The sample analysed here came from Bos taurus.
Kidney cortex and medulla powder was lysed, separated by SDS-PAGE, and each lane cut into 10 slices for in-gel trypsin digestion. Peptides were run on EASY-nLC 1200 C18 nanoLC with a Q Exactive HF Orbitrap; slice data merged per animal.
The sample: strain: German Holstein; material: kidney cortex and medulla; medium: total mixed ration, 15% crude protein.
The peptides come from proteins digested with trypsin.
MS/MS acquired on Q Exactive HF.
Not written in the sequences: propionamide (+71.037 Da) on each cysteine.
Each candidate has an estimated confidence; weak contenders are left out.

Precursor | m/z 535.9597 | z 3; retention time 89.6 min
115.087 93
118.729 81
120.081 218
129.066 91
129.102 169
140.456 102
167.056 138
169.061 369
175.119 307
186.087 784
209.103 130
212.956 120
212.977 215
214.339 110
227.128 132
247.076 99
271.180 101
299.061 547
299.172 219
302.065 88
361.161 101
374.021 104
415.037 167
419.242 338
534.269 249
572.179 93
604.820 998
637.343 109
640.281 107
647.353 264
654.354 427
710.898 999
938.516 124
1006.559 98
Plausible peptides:
#1 GQLVPLETVLDMLR and a sodium ion in place of a proton (+21.982 Da), position not fixed by the fragments	90%
Taxon: Bos taurus
Peak labels:
  175.12 y1
  419.24 y3
  534.27 y4
  647.35 y5
  604.82 y10²⁺
  654.35 y11²⁺
  710.90 y12²⁺
  186.09 b2
  299.17 b3
  169.06 b2-NH3
  271.18 a3
  247.08 DM internal